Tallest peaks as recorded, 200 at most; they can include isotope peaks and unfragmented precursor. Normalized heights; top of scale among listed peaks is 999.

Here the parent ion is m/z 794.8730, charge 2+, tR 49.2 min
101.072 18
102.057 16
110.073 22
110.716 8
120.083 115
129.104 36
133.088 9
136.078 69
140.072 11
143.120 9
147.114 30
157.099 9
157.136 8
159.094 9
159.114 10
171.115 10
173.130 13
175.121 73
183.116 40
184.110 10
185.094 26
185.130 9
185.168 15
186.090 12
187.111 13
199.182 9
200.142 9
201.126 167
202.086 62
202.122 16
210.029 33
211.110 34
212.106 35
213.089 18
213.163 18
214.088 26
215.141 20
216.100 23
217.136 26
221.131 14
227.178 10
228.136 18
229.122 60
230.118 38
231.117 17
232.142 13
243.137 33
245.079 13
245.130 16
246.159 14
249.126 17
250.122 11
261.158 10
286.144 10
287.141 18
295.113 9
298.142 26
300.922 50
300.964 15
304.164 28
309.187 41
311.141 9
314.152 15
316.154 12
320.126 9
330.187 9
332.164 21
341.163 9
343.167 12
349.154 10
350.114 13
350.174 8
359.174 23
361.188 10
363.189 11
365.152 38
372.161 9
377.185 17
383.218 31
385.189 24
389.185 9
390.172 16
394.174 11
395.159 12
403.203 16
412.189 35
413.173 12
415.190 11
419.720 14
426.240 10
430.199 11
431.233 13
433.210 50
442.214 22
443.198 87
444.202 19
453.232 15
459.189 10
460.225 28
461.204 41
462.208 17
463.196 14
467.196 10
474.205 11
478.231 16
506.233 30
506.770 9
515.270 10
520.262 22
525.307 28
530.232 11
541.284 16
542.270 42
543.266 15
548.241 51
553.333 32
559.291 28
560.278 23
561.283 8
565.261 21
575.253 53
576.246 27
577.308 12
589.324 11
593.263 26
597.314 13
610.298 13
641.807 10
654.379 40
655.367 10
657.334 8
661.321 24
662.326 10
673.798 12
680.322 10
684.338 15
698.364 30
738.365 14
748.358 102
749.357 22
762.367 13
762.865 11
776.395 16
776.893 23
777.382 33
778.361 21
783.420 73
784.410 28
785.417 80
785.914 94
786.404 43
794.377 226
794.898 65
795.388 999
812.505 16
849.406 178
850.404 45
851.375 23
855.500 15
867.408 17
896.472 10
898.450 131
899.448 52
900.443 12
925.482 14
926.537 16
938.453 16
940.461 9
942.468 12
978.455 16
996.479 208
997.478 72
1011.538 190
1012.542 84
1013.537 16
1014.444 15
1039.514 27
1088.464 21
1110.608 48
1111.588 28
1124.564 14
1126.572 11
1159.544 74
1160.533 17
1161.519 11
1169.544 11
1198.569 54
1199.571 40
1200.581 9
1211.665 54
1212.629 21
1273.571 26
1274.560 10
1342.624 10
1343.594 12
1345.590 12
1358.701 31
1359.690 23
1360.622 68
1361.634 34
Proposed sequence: EVSNYFTSLDEER (confidence 99%)
PTMs: none
Bonds covered: 11 of 12
Assigned peaks:
102.06  a1+
120.08  imm F
136.08  imm Y
175.12  y1+
201.13  a2+
211.11  b2-H2O+
229.12  b2+
287.14  y2-NH3+
298.14  b3-H2O+
304.16  y2+
316.15  b3+
365.15  internal-SNY
412.19  b4-H2O+
413.17  b4-NH3+
430.20  b4+
433.21  y3+
530.23  y4-H2O+
548.24  y4+
575.25  b5-H2O+
576.25  b5-NH3+
593.26  b5+
661.32  y5+
662.33  y5+ isotope
748.36  y6+
749.36  y6+ isotope
849.41  y7+
850.40  y7+ isotope
978.46  y8-H2O+
996.48  y8+
997.48  y8+ isotope
1159.54  y9+
1273.57  y10+
1342.62  y11-H2O+
1343.59  y11-NH3+
1360.62  y11+
1361.63  y11+ isotope

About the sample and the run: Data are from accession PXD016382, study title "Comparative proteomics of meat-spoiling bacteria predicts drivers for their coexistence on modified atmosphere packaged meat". Conditions of this sample: material: bacterial cells; medium: meat simulation medium; time: exponential growth phase. The digest was prepared with trypsin. Acquisition: HCD on Q Exactive HF-X.